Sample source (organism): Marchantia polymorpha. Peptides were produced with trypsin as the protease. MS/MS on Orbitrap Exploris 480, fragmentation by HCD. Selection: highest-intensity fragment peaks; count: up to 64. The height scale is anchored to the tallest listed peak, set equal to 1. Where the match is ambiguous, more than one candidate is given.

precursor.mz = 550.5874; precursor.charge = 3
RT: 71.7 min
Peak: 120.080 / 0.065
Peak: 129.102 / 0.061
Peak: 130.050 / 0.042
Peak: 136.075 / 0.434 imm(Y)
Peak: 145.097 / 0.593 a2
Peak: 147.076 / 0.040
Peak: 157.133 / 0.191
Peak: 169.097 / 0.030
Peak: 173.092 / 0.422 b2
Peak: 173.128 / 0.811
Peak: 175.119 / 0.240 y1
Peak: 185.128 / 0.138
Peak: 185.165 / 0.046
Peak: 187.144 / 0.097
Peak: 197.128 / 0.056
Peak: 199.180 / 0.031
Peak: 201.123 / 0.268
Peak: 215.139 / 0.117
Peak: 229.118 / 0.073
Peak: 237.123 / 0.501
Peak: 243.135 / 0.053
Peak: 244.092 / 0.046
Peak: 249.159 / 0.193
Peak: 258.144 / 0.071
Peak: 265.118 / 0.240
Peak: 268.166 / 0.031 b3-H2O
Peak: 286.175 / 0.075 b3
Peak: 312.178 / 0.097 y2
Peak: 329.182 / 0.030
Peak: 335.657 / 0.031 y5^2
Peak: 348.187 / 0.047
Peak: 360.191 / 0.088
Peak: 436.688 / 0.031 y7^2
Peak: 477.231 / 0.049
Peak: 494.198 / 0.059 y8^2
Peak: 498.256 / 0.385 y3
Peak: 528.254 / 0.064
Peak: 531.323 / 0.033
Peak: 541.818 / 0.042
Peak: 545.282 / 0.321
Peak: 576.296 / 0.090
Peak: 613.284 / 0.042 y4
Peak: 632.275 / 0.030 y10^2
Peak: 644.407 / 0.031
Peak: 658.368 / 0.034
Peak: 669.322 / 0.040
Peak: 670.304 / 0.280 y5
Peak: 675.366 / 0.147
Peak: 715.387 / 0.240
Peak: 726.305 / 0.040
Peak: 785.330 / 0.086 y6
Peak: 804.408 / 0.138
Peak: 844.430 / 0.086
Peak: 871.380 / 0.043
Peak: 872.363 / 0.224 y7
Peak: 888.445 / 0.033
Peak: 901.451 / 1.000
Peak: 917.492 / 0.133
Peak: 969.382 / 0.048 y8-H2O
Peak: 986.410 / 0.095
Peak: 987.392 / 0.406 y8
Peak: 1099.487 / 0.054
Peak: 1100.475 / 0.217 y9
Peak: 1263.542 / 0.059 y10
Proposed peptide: TAITYIDSDGN[+0.9840]WHR
Conf.: 99%
Chemical formula: C72H104N20O25
Calculated monoisotopic mass: 1648.7481 Da
Matched intensity: 39%
Cleavages seen: 12 of 13
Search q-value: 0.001
Measured neutral mass: 1648.740 Da
Order not fixed by the main ion series: T1-A2